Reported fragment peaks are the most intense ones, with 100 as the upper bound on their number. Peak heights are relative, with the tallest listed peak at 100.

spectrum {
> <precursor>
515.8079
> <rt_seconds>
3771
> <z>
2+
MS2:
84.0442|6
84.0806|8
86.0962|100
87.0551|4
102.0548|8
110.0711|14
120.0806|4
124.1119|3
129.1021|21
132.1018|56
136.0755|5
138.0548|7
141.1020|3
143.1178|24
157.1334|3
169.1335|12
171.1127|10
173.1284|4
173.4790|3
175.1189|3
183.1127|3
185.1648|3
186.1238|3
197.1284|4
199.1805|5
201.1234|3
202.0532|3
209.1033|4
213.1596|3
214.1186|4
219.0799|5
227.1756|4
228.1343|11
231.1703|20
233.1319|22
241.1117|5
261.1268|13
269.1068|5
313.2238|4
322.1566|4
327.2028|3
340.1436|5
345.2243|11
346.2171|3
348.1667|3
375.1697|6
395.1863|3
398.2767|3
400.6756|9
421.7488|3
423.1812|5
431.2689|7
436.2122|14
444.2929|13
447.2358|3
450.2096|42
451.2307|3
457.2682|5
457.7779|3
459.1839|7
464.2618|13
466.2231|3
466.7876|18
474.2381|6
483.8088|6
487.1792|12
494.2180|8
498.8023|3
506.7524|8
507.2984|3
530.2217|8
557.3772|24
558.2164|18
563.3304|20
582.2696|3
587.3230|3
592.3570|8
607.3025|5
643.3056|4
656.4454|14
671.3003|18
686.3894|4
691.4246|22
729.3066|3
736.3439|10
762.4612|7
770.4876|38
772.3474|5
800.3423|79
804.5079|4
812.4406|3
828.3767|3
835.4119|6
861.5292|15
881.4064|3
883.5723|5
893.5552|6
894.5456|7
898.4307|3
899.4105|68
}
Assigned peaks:
  345.2243 y3 +RAV
  444.2929 y4 +V
  557.3772 y5 +L
  656.4454 y6 +V
  770.4876 y7 +N
  883.5723 y8 +L
  261.1268 b2 +M[Oxidation]L
  375.1697 b3 +N
  474.2381 b4 +V
  587.3230 b5 +L
  686.3894 b6 +V
  421.7488 b7++ +R
  457.2682 b8++ +A
  171.1127 y2-H2O
  197.1284 b2-CH4SO
  233.1319 a2
  483.8088 precursor-CH4SO++
  507.2984 precursor-NH3++
  327.2028 internal LNV
  86.0962 imm L/I
  87.0551 imm N
Rank 1: M[Oxidation]LNVLVRAV
How sure: 99%
Modifications: oxidation on M1
Calculated mass: 1029.6005 Da
Precursor error: +0.7 ppm
Share of listed intensity explained: 28%
Protein: Immediate early response gene 2 protein (IER2, Q9BTL4)
Residues: 212-220
Species: Homo sapiens

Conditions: Sample: Homo sapiens. Recorded for this sample: run type: fraction series; strain: SK-N-MC expressing HLA-A*02:01; material: cells; health: Ewing sarcoma; treatment: interferon gamma; dose: 100 IU/mL; time: 24 h; extract: HLA class I peptides (bb7.2 immunoprecipitation); fraction: 6. The analysis was done without digesting the sample with a protease. Instrument used: Orbitrap Fusion. Fragmentation used: HCD.